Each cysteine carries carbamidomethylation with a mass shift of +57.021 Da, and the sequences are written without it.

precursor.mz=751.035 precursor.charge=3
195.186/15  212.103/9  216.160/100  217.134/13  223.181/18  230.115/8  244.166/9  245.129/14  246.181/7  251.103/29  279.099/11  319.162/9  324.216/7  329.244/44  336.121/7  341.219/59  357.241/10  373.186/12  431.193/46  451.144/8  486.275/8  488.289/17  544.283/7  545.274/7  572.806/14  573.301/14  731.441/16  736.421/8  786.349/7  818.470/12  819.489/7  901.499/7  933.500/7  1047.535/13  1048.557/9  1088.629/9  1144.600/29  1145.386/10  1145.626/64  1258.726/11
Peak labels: 246.181 y2, 244.166 y4(2+), 731.441 y6, 818.470 y7, 933.500 y8, 1047.535 y9, 1144.600 y10, 572.806 y10(2+), 279.099 b2, 336.121 b3, 451.144 b4, 251.103 a2, 341.219 int QIV, 373.186 int PFQ, 431.193 int PFAD, 488.289 int FQIV
Suggested sequence: DYGDLPFADIPNDSPFQIVK
Confidence: high
Modifications: none; Formula: C104H151N23O33; Intensity explained: 42%; Bond coverage: 10 of 19; Species: Homo sapiens

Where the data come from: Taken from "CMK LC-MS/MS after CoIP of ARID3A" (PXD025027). The sample originates from Homo sapiens. The sample: strain: CMK; health: myeloid leukemia of Down syndrome (cell line); extract: anti-ARID3A pull-down. Digestion protease: trypsin. The instrument was Q Exactive HF, and the fragmentation method was HCD.